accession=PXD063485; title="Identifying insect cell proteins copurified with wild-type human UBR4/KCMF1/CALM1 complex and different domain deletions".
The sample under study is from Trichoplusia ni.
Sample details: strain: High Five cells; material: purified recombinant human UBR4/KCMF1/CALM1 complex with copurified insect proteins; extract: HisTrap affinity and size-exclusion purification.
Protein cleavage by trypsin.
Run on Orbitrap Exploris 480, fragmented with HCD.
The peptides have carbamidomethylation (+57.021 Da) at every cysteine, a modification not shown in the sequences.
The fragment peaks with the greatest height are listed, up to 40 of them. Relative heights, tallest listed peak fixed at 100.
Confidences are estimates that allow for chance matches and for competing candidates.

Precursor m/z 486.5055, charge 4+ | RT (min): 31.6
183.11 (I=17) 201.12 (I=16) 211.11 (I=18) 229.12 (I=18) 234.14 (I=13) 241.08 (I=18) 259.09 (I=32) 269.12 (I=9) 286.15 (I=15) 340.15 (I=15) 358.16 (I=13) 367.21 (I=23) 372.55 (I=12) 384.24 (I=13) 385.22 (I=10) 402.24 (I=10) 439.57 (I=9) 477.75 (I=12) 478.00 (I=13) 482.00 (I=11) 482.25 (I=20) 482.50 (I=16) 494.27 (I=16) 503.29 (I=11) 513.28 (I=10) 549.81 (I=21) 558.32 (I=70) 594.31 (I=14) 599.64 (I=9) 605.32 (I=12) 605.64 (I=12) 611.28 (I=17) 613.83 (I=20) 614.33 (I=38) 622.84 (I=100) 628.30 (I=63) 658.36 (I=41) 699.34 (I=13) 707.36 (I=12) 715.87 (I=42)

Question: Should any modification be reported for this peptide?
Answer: Nope.

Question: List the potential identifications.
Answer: ERVQDAETRVQQAREK
ID confidence: firm, 99%

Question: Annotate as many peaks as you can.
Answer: 622.84 y10++ | 558.32 y9++ | 628.30 b5 | 715.87 y12++ | 658.36 y11++ | 614.33 y5-NH3 | 367.21 b3-H2O | 549.81 y9-NH3++ | 482.25 p-NH3++++ | 613.83 y10-H2O++ | 611.28 b5-NH3 | 482.50 p-NH3++++ isotope | 286.15 b2 | 384.24 RVQ internal | 699.34 b6 | 605.32 y15+++ | 707.36 y12-NH3++ | 372.55 y9+++ | 503.29 y4 | 482.00 p-H2O++++ | 513.28 b4 | 385.22 b3 | 269.12 b2-NH3 | 599.64 b15+++

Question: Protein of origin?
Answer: Uncharacterized protein LOC113494256 (LOC113494256, A0A7E5VJD6), residues 105 to 120.

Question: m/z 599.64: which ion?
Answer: m/z 599.64 represents b15+++, namely the first 15 residues (ERVQDAETRVQQARE), charge 3+.

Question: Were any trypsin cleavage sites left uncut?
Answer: The sequence shows 3: after R2, R9 and R14.

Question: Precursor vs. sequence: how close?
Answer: Calculated m/z: 486.5068; error: -2.6 ppm.